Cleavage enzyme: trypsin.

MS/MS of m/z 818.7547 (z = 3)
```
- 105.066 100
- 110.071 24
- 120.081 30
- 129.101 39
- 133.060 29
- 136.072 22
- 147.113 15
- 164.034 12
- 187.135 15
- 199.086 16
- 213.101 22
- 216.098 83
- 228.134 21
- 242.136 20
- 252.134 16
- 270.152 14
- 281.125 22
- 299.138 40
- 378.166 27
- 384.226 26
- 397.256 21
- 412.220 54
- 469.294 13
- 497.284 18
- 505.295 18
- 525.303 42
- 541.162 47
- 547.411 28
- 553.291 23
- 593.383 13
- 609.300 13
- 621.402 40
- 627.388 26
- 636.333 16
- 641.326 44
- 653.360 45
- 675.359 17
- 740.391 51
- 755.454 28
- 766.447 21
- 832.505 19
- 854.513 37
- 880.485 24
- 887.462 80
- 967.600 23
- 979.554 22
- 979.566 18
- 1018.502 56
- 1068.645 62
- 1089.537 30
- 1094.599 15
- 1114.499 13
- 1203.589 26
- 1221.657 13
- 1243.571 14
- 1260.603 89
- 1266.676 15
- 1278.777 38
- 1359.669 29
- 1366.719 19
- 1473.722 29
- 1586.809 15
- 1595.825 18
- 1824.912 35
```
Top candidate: SQPSNLLQLNVGNAMFVDEHLK [secure, 99%]
Backbone bonds with an ion: 13 of 21; Measured neutral mass: 2453.242 Da; Order not shown by the fragments: S1-Q2, P3-L7, F16-V17, D18-E19, H20-L21
Assigned peaks: imm. H at 110.071; imm. F at 120.081; y1-H2O at 129.101; y1 at 147.113; b2 at 216.098; LNVG internal at 384.226; y3 at 397.256; PSNL internal at 412.220; PSNLL internal at 525.303; b6-H2O at 609.300; y5 at 641.326; PSNLLQ internal at 653.360; b7 at 740.391; y7 at 887.462; y8 at 1018.502; y9 at 1089.537; y10 at 1203.589; y11-NH3 at 1243.571; y11 at 1260.603; y12 at 1359.669; y13 at 1473.722; y14 at 1586.809